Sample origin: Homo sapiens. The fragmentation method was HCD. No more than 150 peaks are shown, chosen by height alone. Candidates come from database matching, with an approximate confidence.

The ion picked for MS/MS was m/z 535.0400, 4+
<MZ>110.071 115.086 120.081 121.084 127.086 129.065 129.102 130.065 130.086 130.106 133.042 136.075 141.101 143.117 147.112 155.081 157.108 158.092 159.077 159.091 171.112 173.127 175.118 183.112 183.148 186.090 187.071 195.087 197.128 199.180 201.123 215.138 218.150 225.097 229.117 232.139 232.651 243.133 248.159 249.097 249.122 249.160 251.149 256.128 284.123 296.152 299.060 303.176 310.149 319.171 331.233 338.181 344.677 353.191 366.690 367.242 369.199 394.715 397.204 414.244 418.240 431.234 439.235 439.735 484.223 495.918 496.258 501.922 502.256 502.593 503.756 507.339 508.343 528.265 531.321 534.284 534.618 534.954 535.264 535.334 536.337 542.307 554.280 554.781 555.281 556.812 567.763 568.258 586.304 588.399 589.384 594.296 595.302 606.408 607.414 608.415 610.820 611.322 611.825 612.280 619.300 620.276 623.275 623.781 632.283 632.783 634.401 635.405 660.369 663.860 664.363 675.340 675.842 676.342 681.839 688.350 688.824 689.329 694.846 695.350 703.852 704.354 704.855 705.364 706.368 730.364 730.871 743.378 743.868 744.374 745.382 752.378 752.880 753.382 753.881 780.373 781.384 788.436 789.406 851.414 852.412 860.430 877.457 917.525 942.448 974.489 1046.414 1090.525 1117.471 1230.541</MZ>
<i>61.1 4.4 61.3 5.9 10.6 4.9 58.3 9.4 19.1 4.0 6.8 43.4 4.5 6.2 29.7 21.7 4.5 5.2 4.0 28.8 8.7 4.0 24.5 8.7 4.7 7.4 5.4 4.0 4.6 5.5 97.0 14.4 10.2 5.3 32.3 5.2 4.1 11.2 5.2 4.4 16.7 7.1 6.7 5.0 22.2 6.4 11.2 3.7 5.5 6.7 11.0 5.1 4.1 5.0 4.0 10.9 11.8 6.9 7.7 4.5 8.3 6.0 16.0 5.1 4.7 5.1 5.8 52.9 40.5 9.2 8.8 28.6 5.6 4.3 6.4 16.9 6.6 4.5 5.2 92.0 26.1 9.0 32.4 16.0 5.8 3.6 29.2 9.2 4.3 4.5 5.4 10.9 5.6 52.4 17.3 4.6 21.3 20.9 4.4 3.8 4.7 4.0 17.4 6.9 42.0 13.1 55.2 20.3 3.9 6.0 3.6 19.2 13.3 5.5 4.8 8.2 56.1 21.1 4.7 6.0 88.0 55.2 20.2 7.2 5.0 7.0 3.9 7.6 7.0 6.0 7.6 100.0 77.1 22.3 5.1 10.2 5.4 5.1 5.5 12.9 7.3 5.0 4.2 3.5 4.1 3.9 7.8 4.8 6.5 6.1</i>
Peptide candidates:
#1 RPLPAVPGELTEATPNRYR: fairly high
Calculated mass: 2136.1440 Da
Explained intensity: 44%
Species: Homo sapiens
Assignments: 752.378 [y13++] | 703.852 [y12++] | 752.880 [y13++ isotope] | 634.401 [b6] | 704.354 [y12++ isotope] | 501.922 [y13+++] | 606.408 [a6] | 136.075 [immonium Y] | 502.256 [y13+++ isotope] | 554.280 [y9++] | 175.118 [y1] | 753.382 [y13++ 2nd isotope] | 284.123 [internal-PGE] | 610.820 [y10++] | 611.322 [y10++ isotope] | 635.405 [b6 isotope] | 704.855 [y12++ 2nd isotope] | 675.340 [y11++] | 607.414 [a6 isotope] | 554.781 [y9++ isotope] | 439.235 [y7++] | 675.842 [y11++ isotope] | 367.242 [b3] | 502.593 [y13+++ 2nd isotope] | 503.756 [y8++] | 688.350 [y5-NH3] | 397.204 [internal-PGEL] | 743.378 [y13-H2O++] | 743.868 [y13-NH3++] | 394.715 [y6-H2O++] | 296.152 [y4-NH3++] | 695.350 [y12-H2O++ isotope] | 744.374 [y13-NH3++ isotope] | 555.281 [y9++ 2nd isotope] | 676.342 [y11++ 2nd isotope] | 158.092 [y1-NH3] | 338.181 [y2] | 439.735 [y7++ isotope] | 753.881 [y13++ 3rd isotope] | 860.430 [y7-NH3] | 353.191 [y5++] | 1090.525 [y9-NH3] | 694.846 [y12-H2O++] | 608.415 [a6 2nd isotope] | 157.108 [y1-H2O] | 611.825 [y10++ 2nd isotope] | 877.457 [y7] | 232.651 [b4++] | 344.677 [y5-NH3++] | 917.525 [b9]